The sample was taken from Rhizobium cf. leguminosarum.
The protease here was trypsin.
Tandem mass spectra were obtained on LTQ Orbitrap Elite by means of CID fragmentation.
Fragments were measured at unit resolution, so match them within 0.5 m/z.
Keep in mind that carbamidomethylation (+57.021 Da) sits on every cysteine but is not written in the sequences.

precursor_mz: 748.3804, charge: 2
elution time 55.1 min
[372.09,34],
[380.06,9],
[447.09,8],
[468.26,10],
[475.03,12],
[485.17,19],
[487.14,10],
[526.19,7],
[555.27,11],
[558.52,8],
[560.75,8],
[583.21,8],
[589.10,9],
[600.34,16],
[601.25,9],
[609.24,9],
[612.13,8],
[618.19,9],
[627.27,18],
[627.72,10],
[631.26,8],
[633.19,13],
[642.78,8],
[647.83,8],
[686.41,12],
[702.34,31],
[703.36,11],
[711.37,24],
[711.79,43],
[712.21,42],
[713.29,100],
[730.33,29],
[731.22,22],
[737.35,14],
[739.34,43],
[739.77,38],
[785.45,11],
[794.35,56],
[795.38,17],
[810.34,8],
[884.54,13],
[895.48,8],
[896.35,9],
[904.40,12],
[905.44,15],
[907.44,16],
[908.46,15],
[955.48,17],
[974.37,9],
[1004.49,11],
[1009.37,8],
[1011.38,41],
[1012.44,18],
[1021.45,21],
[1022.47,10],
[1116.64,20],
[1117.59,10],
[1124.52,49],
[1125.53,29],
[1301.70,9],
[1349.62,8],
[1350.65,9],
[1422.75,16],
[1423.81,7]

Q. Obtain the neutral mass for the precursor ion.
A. M = (m/z − 1.00728) × 2 = 1494.746 Da.

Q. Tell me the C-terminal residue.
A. Lysine, i.e. K.

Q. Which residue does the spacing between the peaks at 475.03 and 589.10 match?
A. Measured gap 114.07 versus residue mass 114.04: a match to asparagine (N).

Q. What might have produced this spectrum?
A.
1. [Gln->pyro-Glu]-QTYVNLGHDLPQK | near certain

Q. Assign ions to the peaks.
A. 372.09 is y3, 485.17 is y4, 600.34 is y5, 737.35 is y6, 794.35 is y7, 907.44 is y8, 1021.45 is y9, 560.75 is y10^2+, 475.03 is b4, 589.10 is b5, 702.34 is b6, 896.35 is b8, 1011.38 is b9, 1124.52 is b10, 1349.62 is b12, 468.26 is y4-17, 583.21 is y5-17, 1004.49 is y9-17, 447.09 is a4, 739.34 is p-18^2+, 703.36 is b6 isotope, 795.38 is y7 isotope, 1012.44 is b9 isotope, 1022.47 is y9 isotope, 1125.53 is b10 isotope

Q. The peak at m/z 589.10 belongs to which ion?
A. What appears at m/z 589.10 is b5, namely the first 5 residues (QTYVN), charge 1+.

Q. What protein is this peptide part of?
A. Heparinase (A4A59_07430, A0A154IR52, Rhizobium leguminosarum), residues 250 to 262 (not unique: other genes encoding it, 20).

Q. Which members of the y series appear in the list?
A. y3, y4, y5, y6, y7, y8, y9 and y10.

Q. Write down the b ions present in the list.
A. b4, b5, b6, b8, b9, b10 and b12.